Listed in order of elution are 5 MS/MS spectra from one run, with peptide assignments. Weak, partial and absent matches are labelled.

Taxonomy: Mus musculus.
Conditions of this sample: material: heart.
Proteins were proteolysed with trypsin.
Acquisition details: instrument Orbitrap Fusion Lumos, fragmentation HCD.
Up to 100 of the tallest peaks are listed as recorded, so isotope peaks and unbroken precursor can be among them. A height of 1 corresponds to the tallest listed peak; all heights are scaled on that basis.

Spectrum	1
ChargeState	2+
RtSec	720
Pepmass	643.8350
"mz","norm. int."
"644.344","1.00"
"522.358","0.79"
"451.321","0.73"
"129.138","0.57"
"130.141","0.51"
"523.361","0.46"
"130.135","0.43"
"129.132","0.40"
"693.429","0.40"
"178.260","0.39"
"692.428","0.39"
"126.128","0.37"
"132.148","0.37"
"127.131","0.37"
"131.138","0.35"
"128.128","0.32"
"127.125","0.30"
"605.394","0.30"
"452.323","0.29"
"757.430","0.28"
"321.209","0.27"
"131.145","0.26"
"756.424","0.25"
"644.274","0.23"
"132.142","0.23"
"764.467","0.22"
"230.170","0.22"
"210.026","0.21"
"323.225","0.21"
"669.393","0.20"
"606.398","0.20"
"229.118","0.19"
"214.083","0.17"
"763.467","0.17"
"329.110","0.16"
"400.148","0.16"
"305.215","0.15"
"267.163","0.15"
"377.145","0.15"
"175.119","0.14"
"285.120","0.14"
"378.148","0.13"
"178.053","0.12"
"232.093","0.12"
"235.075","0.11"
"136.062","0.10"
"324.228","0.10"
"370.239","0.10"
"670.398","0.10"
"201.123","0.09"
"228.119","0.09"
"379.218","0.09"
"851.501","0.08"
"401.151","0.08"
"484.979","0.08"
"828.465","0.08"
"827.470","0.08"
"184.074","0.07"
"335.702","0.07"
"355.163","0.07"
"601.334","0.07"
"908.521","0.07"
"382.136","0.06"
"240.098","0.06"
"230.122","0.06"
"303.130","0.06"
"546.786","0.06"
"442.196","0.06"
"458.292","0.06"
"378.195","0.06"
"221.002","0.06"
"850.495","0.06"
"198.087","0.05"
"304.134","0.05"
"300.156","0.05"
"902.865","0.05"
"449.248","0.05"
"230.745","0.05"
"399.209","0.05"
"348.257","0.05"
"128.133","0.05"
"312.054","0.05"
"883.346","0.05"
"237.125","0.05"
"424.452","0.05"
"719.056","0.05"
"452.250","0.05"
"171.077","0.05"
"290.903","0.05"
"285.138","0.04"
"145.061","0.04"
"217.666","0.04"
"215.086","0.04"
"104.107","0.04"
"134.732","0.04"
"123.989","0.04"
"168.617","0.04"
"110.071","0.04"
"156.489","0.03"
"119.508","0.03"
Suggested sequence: unidentified

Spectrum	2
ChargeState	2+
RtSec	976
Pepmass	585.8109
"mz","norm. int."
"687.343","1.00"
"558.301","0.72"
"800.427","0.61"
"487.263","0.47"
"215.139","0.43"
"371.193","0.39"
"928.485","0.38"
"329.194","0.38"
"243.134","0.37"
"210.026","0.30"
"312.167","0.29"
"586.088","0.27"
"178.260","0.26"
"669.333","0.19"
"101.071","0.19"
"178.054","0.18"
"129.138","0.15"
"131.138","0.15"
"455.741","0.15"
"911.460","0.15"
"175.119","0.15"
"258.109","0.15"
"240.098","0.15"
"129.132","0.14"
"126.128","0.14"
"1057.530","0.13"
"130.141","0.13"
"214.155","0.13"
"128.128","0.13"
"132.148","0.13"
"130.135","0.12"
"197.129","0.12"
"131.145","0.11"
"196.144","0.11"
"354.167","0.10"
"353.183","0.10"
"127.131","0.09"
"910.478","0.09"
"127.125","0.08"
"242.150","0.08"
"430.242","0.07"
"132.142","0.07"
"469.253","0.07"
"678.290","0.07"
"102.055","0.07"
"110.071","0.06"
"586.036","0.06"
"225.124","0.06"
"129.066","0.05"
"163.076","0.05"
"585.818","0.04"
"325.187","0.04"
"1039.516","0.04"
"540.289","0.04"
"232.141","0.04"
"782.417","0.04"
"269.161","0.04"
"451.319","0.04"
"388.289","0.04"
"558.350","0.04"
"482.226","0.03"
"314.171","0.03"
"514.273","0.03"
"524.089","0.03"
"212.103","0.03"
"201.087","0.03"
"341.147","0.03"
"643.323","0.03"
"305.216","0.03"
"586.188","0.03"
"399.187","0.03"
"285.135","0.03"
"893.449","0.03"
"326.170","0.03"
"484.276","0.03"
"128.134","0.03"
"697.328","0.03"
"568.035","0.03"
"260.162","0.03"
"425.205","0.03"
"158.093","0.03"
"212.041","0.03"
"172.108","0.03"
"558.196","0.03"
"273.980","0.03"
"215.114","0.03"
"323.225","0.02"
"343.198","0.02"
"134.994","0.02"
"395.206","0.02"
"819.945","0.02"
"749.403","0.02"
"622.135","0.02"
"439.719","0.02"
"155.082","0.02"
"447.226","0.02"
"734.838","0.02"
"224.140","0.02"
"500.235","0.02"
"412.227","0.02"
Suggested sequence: none found

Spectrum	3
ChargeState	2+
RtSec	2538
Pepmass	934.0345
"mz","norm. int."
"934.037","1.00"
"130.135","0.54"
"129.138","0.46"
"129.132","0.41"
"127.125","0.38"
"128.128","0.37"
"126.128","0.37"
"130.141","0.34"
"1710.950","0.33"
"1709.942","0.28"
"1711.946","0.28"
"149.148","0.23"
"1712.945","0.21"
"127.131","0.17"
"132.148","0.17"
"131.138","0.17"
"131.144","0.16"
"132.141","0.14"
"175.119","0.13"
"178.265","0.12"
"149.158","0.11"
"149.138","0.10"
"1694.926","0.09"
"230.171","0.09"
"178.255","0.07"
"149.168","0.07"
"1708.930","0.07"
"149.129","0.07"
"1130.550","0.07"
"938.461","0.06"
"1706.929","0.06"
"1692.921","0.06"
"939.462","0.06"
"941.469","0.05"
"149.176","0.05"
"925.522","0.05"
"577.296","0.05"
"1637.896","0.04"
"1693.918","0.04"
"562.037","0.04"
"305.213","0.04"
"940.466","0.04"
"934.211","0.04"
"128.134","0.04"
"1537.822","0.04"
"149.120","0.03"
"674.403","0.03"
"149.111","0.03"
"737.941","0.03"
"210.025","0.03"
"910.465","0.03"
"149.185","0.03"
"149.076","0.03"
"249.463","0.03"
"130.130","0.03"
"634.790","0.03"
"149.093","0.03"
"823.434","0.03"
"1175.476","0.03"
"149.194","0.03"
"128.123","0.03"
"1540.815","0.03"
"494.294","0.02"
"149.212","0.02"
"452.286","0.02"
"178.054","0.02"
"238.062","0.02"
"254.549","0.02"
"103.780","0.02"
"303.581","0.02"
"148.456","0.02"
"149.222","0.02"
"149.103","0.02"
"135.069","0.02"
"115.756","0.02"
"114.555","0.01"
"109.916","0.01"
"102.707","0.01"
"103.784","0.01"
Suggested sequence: unknown

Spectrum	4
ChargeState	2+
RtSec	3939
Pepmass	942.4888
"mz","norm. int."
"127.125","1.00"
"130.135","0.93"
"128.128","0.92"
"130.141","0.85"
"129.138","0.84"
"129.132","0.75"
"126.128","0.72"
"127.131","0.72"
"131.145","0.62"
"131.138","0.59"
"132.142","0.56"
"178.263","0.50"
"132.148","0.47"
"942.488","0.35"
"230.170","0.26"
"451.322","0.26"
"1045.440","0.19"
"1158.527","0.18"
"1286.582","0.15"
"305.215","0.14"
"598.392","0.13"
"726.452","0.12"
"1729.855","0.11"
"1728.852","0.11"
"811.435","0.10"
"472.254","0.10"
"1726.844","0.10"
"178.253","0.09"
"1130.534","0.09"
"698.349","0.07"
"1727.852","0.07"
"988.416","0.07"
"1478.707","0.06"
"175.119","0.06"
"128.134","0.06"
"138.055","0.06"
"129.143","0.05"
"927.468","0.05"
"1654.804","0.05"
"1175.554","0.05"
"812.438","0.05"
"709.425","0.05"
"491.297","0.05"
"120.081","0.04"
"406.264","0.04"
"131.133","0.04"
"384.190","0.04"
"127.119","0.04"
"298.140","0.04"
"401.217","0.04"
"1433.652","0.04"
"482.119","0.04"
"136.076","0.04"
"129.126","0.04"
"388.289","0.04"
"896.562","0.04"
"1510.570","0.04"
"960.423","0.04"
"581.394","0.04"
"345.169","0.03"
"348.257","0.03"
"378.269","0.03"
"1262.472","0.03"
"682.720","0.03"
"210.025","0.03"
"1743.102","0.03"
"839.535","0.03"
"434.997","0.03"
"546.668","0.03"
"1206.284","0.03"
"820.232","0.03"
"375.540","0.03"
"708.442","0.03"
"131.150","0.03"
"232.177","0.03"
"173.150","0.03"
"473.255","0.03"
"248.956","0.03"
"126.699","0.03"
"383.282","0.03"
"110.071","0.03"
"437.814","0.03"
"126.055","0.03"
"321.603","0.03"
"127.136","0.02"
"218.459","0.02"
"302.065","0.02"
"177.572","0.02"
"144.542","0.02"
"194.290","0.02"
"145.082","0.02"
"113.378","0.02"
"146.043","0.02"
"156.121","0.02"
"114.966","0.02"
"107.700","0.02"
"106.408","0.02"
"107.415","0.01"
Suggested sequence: unidentified

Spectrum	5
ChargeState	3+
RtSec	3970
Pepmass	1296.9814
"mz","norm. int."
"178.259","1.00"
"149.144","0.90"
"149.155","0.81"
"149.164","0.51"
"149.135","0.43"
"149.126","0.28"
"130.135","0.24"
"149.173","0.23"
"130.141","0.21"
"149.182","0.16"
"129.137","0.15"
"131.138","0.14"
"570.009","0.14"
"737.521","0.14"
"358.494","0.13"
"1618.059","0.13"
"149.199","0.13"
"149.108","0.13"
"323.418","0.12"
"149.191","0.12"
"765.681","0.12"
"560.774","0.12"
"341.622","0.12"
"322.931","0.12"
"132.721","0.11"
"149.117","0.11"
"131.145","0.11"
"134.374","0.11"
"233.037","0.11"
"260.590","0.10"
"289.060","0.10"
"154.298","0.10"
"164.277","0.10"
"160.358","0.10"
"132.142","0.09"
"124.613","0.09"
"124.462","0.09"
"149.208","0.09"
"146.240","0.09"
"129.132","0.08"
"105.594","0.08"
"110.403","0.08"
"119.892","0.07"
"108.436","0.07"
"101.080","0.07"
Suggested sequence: unknown